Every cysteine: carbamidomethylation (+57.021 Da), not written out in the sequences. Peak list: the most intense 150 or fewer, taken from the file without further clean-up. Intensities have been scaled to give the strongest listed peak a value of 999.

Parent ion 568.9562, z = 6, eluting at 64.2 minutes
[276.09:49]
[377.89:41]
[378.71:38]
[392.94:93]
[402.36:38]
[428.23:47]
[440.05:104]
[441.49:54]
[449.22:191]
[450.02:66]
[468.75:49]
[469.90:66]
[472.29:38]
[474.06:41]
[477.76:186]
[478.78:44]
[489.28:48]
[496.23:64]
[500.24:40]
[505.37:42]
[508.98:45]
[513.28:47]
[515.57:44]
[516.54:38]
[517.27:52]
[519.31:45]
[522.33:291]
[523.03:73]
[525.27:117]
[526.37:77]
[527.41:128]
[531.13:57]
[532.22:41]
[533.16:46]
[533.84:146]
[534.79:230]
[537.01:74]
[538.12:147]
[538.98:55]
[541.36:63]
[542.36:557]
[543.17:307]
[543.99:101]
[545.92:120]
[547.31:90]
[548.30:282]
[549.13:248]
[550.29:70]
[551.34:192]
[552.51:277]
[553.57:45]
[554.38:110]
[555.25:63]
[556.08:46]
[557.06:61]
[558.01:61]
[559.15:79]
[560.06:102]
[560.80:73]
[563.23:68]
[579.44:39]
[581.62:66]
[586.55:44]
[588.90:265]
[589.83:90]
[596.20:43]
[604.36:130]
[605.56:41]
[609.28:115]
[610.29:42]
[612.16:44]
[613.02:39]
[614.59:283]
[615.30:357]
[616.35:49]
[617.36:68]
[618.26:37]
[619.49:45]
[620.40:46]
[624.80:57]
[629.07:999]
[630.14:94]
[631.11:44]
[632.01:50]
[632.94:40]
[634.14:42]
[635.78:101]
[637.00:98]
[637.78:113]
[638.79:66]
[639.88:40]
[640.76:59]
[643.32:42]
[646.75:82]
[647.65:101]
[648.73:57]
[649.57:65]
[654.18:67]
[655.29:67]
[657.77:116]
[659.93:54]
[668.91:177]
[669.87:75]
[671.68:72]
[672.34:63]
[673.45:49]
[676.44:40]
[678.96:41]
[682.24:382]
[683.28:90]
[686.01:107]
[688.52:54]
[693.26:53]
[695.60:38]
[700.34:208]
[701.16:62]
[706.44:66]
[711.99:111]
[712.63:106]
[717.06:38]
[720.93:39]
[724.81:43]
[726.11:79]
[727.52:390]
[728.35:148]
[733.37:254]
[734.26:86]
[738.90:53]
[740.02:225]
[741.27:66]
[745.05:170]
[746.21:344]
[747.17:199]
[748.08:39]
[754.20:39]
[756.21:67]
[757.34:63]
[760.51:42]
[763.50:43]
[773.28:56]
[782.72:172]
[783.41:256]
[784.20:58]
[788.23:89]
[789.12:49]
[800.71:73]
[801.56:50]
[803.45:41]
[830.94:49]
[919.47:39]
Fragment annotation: -
Plausible peptides: unidentified

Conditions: Digestion protease: trypsin. Acquired with CID fragmentation. Fragment masses are of low resolution, good to about 0.5 m/z.